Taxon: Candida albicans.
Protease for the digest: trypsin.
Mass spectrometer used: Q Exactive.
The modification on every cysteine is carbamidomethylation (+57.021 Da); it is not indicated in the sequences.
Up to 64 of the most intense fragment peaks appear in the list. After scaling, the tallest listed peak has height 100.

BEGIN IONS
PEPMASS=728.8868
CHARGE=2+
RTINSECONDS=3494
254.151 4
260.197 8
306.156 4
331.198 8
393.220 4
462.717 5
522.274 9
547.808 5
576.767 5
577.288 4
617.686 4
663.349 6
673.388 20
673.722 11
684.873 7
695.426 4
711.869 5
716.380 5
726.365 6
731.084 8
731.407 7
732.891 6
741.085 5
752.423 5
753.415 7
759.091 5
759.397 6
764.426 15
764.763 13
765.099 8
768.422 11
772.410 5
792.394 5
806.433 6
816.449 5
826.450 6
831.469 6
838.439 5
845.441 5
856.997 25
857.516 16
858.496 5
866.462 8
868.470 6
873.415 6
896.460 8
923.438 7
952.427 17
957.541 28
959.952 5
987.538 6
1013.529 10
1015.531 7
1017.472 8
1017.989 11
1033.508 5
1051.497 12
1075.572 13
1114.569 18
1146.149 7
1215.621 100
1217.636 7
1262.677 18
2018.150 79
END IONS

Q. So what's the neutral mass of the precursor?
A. 1455.759 Da. Working: subtract the proton mass 1.00728 from the m/z, then multiply by 2.

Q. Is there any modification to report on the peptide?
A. No, none.

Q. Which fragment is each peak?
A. 260.197 [y(2)], 663.349 [y(11)-18^2], 752.423 [y(6)], 866.462 [y(7)], 1013.529 [y(8)], 1114.569 [y(9)], 1215.621 [y(10)]

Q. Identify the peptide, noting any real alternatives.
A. IQTTFNTLYDLK
Probability: 0.99

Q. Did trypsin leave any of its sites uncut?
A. The peptide contains none.

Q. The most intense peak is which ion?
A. That peak, m/z 1215.621, is y(10): the last 10 residues (TTFNTLYDLK), charge 1+.